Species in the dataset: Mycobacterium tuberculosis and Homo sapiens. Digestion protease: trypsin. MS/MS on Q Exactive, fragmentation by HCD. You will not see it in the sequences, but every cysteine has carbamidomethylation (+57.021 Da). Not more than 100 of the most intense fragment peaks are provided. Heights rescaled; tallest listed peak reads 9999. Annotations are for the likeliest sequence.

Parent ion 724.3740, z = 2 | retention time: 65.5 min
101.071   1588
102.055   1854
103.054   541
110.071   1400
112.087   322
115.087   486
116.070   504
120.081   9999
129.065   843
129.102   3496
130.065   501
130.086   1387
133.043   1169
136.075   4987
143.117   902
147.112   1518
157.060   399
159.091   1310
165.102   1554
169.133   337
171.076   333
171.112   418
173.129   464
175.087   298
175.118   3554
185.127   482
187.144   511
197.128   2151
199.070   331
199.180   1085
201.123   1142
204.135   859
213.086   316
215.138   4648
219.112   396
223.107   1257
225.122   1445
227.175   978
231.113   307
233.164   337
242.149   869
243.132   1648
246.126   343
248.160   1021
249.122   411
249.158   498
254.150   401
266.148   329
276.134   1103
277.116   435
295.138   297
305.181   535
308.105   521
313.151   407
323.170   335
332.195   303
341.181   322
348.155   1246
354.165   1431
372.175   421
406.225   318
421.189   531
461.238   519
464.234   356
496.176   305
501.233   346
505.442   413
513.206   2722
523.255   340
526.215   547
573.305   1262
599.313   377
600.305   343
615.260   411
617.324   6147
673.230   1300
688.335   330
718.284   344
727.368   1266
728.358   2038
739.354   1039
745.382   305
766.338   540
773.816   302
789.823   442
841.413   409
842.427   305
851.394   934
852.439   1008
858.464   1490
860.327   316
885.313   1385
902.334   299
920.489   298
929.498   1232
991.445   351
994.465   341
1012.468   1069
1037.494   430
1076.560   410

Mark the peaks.
y1+ 147.112
y2+ 204.135
y3+ 305.181
y4+ 406.225
y6+ 617.324
y7+ 745.382
y8+ 858.464
y9+ 929.498
y10+ 1076.560
b2+ 243.132
b3+ 372.175
y1-H2O+ 129.102
y1-NH3+ 130.086
y6-H2O+ 599.313
y7-H2O+ 727.368
y7-NH3+ 728.358
b2-H2O+ 225.122
b3-H2O+ 354.165
b4-H2O+ 501.233
a1+ 102.055
a2+ 215.138
int(PNT-H2O) 295.138
int(PNT) 313.151
int(FAI) 332.195
int(EFA) 348.155
int(LEFA) 461.238
Q immonium 101.071
F immonium 120.081

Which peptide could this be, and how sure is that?
ELEFAIQPNTTGK, probability 0.99

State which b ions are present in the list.
b2 and b3.